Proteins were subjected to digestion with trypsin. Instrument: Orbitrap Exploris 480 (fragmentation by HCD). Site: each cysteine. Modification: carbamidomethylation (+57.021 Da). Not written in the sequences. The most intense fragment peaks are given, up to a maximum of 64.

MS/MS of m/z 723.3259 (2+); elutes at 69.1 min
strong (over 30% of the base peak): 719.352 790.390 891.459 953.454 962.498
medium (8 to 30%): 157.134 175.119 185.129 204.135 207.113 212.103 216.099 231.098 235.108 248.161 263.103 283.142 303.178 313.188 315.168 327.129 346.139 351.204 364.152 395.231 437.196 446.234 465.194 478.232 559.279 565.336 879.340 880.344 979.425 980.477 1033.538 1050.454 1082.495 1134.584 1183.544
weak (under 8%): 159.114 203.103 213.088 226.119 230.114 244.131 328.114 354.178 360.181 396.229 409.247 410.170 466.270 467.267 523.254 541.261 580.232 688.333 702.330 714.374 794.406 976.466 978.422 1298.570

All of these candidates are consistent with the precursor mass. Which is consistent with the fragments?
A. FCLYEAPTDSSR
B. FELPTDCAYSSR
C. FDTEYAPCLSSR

Choice C, FDTEYAPCLSSR.

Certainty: almost certain
Peak identities:
175.119,y1
719.352,y6
360.181,y6++
790.390,y7
953.454,y8
1082.495,y9
1183.544,y10
1298.570,y11
263.103,b2
364.152,b3
702.330,y6-NH3
346.139,b3-H2O
235.108,a2
Further peaks fit a co-eluting peptide: LAQTAAPGGDTIFGK/2 at m/z 723.88, with b2 185.129, y2 204.135, b3 313.188, y3 351.204, y5 565.336, y8 794.406, y9 891.459, y10 962.498, y11 1033.538, y12 1134.584